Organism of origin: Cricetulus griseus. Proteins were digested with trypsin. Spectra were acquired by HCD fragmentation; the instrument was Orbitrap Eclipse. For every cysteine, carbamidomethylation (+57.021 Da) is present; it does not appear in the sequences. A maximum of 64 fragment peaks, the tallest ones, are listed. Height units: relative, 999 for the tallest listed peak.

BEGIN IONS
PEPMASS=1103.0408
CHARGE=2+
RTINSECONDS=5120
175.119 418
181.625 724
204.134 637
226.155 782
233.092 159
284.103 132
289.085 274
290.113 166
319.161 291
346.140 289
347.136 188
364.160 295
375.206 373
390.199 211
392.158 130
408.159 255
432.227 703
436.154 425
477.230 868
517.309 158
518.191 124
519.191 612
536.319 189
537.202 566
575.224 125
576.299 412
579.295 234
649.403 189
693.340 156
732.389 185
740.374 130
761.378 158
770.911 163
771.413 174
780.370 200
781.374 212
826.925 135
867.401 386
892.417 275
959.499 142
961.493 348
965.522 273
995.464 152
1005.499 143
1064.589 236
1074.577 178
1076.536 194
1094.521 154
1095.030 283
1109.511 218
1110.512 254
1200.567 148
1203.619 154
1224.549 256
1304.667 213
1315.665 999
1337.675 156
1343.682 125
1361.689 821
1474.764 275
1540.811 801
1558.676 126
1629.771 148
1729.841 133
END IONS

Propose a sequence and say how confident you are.
  [Acetyl]-MDFTQPKPAAALCGVVSADGK (99%)

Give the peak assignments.
204.134 [y2]; 226.155 [int(PK)]; 289.085 [b2]; 319.161 [y3]; 390.199 [y4]; 408.159 [a3]; 436.154 [b3]; 477.230 [y5]; 519.191 [b4-18]; 536.319 [int(PKPAAA)]; 537.202 [b4]; 576.299 [y6]; 732.389 [y8]; 770.911 [y16^2]; 771.413 [y16^2+i]; 892.417 [y9]; 1005.499 [y10]; 1076.536 [y11]; 1094.521 [precursor-17^2]; 1095.030 [precursor-17^2+i]; 1200.567 [b11]; 1315.665 [y14]; 1540.811 [y16]; 1629.771 [b15]

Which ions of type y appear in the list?
y2, y3, y4, y5, y6, y8, y9, y10, y11, y14 and y16.

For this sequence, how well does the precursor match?
Theory gives m/z 1103.0376; the error is then +2.9 ppm.